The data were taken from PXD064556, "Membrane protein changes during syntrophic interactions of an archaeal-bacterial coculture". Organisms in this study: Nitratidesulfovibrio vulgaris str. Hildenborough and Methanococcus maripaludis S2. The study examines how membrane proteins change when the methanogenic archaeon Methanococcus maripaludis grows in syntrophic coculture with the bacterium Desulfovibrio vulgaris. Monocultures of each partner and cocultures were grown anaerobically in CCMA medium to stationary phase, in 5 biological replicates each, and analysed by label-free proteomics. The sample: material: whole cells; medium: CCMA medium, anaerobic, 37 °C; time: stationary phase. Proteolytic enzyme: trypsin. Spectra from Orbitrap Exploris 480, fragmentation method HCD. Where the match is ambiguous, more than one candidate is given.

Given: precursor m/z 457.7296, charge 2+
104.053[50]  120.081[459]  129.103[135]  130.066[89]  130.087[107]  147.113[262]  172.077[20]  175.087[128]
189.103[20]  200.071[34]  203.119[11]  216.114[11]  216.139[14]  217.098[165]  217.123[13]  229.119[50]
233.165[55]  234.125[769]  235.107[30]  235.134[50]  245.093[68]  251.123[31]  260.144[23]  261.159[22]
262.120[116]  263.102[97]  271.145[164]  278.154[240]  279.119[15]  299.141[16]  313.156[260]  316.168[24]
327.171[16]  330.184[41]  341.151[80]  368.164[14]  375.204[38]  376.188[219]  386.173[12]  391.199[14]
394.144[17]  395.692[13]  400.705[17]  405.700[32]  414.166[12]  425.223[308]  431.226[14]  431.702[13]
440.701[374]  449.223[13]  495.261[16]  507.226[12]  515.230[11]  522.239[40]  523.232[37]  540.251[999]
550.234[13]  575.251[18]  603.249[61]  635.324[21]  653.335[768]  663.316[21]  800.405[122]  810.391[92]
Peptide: NFIDFMK, high
Formula: C43H63N9O11S | Monoisotopic mass: 913.4368 Da | Intensity explained: 73% | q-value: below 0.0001 | Protein match: Phosphate-binding protein (pstS, Q728X5) | Position in protein: 247-253 | Measured neutral mass: 913.445 Da
Annotated peaks:
104.05,imm. M
120.08,imm. F
129.10,y1-18
130.09,y1-17
147.11,y1
229.12,internal ID
233.17,internal FI-28
234.13,a2
235.11,internal DF-28
245.09,b2-17
251.12,internal FM-28
260.14,y2-18
261.16,internal FI
262.12,b2
263.10,internal DF
278.15,y2
279.12,internal FM
327.17,y5^2
375.20,b3
376.19,internal FID
394.14,internal DFM
400.71,y6^2
425.22,y3
507.23,internal IDFM
522.24,y4-18
540.25,y4
635.32,y5-18
653.34,y5
800.41,y6